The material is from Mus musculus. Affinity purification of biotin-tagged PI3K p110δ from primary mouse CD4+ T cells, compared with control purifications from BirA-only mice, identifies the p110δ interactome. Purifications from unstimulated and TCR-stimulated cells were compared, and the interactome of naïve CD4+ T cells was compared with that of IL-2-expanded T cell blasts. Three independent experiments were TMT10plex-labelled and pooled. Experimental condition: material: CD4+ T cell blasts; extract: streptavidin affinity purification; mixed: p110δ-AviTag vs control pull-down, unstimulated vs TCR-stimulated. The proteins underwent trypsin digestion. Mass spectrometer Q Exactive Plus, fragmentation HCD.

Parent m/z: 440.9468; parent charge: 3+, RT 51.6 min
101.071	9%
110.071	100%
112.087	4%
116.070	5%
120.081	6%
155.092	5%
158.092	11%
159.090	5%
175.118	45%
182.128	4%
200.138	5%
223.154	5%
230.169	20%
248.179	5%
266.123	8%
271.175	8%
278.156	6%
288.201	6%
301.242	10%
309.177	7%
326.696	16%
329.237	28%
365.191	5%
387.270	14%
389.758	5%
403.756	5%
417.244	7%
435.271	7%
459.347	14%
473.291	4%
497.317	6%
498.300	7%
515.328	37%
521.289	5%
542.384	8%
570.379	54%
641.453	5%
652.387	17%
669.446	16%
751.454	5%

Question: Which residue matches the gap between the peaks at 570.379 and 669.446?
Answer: The separation is 99.067, consistent with valine (V) at residue mass 99.068.

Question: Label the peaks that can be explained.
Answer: 175.118 is y1 +R | 288.201 is y2 +L | 387.270 is y3 +V | 515.328 is y4 +Q | 652.387 is y5 +H | 326.696 is y5++ | 751.454 is y6 +V | 329.237 is b1 +(tmt)-V | 570.379 is b3 +LQ | 669.446 is b4 +V | 403.756 is b5++ +H | 158.092 is y1-NH3 | 271.175 is y2-NH3 | 497.317 is y4-H2O | 498.300 is y4-NH3 | 301.242 is a1 | 542.384 is a3 | 641.453 is a4 | 435.271 is precursor-NH3+++ | 266.123 is HQ internal | 365.191 is QVH internal | 101.071 is immonium Q | 110.071 is immonium H | 112.087 is immonium R-NH3 | 230.169 is intact tag

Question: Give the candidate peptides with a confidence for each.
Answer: (tmt)-VLQVHQVLR (prob. 99%)

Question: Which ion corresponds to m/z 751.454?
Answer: mz=751.454; ion=y6; description=the last 6 residues (VHQVLR), charge 1+